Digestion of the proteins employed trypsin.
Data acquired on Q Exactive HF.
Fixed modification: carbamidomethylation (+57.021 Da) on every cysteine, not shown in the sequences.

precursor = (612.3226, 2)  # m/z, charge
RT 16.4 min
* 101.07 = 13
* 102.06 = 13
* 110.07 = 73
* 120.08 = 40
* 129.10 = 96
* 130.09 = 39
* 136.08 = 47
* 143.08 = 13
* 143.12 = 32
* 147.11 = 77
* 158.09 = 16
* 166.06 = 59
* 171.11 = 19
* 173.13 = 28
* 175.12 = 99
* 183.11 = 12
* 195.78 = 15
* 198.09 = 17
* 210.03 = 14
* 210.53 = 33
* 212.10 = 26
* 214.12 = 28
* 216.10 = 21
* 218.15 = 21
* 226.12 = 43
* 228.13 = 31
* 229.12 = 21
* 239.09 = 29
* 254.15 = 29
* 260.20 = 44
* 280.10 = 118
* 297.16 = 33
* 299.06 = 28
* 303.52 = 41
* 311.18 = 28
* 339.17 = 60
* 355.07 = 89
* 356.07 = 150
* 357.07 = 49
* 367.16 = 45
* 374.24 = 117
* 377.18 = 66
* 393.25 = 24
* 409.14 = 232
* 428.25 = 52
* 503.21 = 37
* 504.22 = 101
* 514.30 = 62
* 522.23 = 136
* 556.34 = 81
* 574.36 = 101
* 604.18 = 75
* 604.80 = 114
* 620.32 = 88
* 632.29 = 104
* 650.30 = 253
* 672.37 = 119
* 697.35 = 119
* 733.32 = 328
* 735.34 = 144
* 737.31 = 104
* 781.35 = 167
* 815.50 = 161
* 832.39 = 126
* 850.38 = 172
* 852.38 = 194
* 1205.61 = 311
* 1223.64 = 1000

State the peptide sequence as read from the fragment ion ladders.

From precursor m/z 612.3226 and charge 2+, the neutral mass comes to 1222.631 Da.

The y-ion series, read from the C-terminus, with a start of 19.018 (water plus a proton):
y1 147.11: +128.09 = K
y2 260.20: +113.09 = L/I
y3 374.24: +114.04 = N
y5 574.36: +200.12 = possibly L/I + S, or T + V (order not shown)
y7 815.50: +241.14 = possibly L/I + Q (order not shown)
What is left from the last y ion to MH+: 408.14 = a gap (residues unknown)

b-ion series, N-terminus onward, starting at 1.007 (a proton):
b1 166.06: +165.05 = H with the terminal +27.99
b2 280.10: +114.04 = N
b3 409.14: +129.04 = E
b4 522.23: +113.09 = L/I
b5 650.30: +128.07 = Q

Combined: (fo)-HNELQ[200.12]NLK. These steps give only the mass of each gap. Each L may be isoleucine.

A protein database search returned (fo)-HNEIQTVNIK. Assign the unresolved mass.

The gap of 200.12 is TV, calculated 200.116.
Total: 1222.631 Da calculated, 1222.631 Da from the precursor.

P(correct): 90%
Assignments: precursor+ 1223.64 | b6-H2O+ 733.32 | b5+ 650.30 | b3+ 409.14 | y7+ 815.50 | b4+ 522.23 | b7-H2O+ 832.39 | b2+ 280.10 | y3+ 374.24 | b5-H2O+ 632.29 | y5+ 574.36 | b4-H2O+ 504.22 | y1-H2O+ 129.10 | y5-H2O+ 556.34 | y1+ 147.11 | imm H 110.07 | b1+ 166.06 | internal TVNI 428.25 | b6-H2O++ 367.16 | y2+ 260.20 | y1-NH3+ 130.09 | imm E 102.06 | imm Q 101.07